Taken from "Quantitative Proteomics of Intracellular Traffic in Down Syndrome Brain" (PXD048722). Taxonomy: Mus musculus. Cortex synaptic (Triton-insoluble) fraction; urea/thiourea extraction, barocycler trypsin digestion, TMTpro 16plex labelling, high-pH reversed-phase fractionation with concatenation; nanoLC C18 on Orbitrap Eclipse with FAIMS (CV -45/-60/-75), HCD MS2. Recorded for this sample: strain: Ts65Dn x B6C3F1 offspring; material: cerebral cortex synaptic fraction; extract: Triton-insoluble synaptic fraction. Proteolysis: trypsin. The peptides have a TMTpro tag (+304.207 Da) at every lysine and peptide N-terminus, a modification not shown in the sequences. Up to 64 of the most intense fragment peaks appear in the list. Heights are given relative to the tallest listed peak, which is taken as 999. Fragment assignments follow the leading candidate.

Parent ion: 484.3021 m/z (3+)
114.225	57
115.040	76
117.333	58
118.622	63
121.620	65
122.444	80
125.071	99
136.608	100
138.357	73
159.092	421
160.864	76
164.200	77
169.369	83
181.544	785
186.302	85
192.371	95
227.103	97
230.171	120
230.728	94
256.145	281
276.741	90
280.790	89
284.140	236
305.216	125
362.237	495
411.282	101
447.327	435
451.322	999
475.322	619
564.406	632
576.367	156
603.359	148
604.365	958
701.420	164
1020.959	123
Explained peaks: 159.092 [immonium W], 227.103 [int. EP], 256.145 [int. PW-CO], 284.140 [int. PW], 305.216 [whole tag], 362.237 [b1], 447.327 [a2], 451.322 [y1], 475.322 [b2], 564.406 [y2], 576.367 [a3], 604.365 [b3], 701.420 [b4]
Best hit: GIEPWLK [firm]
Modified residues: only the fixed ones
Calculated mass: 1449.8841 Da
Precursor mass error: +0.3 ppm
Intensity explained: 68%
Bond coverage: 6 of 6
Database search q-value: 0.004
Taxon: Mus musculus
Neutral mass: 1449.884 Da
Order not shown by the fragments: none